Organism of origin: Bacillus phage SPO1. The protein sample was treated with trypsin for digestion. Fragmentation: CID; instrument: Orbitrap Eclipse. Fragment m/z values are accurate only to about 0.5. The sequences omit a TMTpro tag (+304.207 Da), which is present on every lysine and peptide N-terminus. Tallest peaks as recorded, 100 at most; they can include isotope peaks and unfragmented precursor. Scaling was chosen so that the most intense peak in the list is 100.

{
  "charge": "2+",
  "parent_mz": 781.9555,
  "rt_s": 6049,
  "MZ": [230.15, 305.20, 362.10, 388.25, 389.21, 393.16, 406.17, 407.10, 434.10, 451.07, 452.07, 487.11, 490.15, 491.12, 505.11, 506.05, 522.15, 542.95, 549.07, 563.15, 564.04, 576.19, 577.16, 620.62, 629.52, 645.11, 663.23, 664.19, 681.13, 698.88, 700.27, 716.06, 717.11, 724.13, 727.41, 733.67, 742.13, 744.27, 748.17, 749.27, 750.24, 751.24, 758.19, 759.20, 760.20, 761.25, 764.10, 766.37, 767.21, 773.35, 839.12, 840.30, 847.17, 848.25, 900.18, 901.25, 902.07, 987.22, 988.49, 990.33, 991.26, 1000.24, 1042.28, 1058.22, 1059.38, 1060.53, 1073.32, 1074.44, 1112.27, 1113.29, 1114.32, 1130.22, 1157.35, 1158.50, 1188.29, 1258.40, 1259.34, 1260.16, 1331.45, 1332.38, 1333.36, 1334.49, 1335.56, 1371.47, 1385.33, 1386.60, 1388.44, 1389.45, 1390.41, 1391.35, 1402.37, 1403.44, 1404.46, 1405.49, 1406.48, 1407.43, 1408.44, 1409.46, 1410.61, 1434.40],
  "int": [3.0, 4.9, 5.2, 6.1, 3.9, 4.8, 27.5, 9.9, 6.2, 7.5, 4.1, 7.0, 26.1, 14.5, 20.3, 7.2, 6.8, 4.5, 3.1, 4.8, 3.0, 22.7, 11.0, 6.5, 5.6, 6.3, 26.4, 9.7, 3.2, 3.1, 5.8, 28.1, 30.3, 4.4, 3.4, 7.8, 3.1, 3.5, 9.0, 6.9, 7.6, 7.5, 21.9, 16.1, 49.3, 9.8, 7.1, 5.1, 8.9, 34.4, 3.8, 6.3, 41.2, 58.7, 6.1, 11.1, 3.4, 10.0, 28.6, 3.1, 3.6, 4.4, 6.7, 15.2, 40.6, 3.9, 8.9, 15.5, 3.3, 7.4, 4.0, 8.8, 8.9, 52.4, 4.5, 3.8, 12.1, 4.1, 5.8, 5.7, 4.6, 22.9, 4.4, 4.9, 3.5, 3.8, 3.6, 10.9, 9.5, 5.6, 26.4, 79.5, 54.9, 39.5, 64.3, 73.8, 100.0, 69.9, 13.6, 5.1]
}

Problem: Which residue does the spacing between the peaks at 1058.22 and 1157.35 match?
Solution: The observed gap, 99.13, agrees with the residue mass of valine (V), 99.07.

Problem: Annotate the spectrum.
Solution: b1+ = 406.17 | b1+ isotope = 407.10 | b2-H2O+ = 487.11 | y4+ = 490.15 | b2+ = 505.11 | b2+ isotope = 506.05 | b3+ = 576.19 | b3+ isotope = 577.16 | b4-H2O+ = 645.11 | b4+ = 663.23 | b4+ isotope = 664.19 | y6+ = 716.06 | a5+ = 748.17 | b5-H2O+ = 758.19 | b6+ = 847.17 | y9+ = 987.22 | y10+ = 1058.22 | b8+ = 1073.32 | y11+ = 1157.35

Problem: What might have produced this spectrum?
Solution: TVASLAPETTIR
Confidence: very strong

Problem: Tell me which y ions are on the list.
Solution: y4, y6, y9, y10 and y11.

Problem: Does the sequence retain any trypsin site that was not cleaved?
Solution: Zero missed sites.